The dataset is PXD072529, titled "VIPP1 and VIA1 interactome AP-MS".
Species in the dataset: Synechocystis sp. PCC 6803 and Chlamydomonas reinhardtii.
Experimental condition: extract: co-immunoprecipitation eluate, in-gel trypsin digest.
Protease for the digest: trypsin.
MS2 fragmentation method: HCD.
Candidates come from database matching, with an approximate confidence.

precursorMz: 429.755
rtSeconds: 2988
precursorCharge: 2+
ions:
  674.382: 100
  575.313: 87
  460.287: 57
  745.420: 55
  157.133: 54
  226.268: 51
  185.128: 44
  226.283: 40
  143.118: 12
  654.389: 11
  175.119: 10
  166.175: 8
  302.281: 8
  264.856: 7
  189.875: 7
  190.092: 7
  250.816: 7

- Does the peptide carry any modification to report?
  None.

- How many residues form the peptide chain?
  Residues: 8.

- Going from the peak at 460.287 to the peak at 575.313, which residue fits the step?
  The gap equals 115.026 and corresponds to aspartate (D), which has a residue mass of 115.027.

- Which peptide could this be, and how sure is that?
  LAVDATLR
Reliability: fairly high, 95%

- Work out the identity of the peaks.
  674.382: y6
575.313: y5
460.287: y4
745.420: y7
157.133: a2
185.128: b2
175.119: y1

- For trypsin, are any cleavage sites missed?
  Zero missed sites.

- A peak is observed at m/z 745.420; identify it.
  m/z 745.420 is labelled y7, which refers to the last 7 residues (AVDATLR), charge 1+.